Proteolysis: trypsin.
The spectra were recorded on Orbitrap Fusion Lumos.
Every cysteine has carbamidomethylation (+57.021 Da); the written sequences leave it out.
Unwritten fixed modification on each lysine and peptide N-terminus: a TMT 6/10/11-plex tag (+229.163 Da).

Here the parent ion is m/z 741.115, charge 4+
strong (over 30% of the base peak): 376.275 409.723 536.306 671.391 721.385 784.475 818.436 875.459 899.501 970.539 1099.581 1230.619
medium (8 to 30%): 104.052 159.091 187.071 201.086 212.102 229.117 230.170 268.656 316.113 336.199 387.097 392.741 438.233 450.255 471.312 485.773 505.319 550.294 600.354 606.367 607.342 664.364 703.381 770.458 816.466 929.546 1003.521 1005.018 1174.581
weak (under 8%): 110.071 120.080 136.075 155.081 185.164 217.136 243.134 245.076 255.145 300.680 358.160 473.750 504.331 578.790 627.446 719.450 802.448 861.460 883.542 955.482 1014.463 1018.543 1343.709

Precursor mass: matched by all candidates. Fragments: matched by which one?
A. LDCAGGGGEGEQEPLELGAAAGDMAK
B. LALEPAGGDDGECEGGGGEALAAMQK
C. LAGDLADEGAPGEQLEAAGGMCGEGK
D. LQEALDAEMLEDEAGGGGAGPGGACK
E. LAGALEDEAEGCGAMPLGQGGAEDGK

Choose D, LQEALDAEMLEDEAGGGGAGPGGACK. Matches among the b and y ions: 1 for A, 2 for B, 3 for C, 22 for D and 5 for E.

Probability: 99%
Peak identities: 376.275 -> y1, 536.306 -> y2, 268.656 -> y2 2+, 607.342 -> y3, 664.364 -> y4, 721.385 -> y5, 818.436 -> y6, 409.723 -> y6 2+, 875.459 -> y7, 438.233 -> y7 2+, 473.750 -> y8 2+, 1003.521 -> y9, 1174.581 -> y12, 471.312 -> b2, 600.354 -> b3, 671.391 -> b4, 784.475 -> b5, 899.501 -> b6, 970.539 -> b7, 1099.581 -> b8, 1230.619 -> b9, 1343.709 -> b10, 155.081 -> internal-GP, 187.071 -> internal-DA, 201.086 -> internal-EA, 212.102 -> internal-GPG, 229.117 -> internal-LD, 243.134 -> internal-LE, 245.076 -> internal-ED, 316.113 -> internal-DAE, 358.160 -> internal-LED, 104.052 -> imm M, 230.170 -> tag ion